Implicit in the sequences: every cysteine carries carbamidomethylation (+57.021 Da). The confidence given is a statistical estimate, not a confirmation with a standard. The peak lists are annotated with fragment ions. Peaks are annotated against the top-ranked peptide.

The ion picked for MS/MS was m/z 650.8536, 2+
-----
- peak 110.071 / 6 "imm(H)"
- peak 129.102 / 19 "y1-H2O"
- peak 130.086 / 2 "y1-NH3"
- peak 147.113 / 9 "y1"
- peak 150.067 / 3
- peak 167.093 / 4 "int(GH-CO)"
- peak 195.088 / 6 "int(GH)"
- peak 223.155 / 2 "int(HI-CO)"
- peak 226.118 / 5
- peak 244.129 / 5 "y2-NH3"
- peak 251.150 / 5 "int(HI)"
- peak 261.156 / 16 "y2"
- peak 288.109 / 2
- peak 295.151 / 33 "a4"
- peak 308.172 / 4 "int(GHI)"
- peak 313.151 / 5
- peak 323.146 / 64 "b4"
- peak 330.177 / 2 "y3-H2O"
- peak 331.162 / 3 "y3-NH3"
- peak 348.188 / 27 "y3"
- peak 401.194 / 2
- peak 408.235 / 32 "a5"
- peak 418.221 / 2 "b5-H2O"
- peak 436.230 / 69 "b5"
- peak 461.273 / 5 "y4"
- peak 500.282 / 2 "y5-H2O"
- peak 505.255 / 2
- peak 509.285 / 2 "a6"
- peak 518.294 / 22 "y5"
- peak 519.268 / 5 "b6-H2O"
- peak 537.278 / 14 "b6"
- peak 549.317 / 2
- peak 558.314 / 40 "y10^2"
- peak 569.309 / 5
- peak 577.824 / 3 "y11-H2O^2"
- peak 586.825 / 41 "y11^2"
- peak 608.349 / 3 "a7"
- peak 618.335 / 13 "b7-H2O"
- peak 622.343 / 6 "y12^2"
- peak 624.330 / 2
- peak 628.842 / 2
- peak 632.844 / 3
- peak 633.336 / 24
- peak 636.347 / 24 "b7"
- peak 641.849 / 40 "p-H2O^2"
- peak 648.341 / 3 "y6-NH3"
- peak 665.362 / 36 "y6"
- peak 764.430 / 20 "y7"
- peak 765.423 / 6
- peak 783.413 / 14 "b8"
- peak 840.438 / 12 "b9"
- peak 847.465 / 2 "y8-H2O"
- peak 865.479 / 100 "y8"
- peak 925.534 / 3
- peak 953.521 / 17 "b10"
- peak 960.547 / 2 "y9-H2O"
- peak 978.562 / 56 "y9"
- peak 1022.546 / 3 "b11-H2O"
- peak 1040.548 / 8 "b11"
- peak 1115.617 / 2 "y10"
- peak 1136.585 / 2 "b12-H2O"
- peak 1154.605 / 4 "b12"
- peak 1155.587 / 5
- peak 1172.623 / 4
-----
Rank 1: GAGHITVFGLSNK [high, 99%]
Calculated mass: 1299.6935 Da; Precursor mass error: -0.7 ppm; Cleavages seen: 12 of 12; Neutral mass: 1299.693 Da; Residues the ladder does not order: none

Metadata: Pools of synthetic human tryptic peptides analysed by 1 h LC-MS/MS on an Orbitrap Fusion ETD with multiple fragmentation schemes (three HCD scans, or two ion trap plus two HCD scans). Conditions of this sample: run type: standard. Fragmentation: HCD. These are synthetic peptides, not a digest.